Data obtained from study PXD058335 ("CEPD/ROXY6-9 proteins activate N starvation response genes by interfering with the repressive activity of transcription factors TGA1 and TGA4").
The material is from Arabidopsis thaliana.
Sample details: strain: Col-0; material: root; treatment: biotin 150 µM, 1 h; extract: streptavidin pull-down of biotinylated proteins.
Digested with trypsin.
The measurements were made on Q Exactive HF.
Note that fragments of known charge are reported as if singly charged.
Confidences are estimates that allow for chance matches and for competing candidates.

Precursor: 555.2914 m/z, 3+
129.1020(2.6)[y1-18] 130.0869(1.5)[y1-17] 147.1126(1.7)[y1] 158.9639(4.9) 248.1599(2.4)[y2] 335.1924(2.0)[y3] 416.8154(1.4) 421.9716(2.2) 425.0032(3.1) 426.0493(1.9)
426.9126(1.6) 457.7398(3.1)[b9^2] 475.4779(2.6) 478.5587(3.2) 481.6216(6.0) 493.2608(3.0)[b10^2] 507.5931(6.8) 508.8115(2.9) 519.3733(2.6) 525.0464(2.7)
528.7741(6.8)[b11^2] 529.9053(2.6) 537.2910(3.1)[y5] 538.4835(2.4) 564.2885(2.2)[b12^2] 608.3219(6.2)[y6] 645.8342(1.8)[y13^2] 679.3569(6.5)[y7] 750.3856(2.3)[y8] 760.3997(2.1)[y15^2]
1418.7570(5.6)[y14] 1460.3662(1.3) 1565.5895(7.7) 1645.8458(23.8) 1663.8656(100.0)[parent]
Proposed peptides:
  SGTKRPASEAAATTSTK (high, 99%)
Modified residues: none; Mass error: -0.8 ppm; Bonds covered: 10 of 16; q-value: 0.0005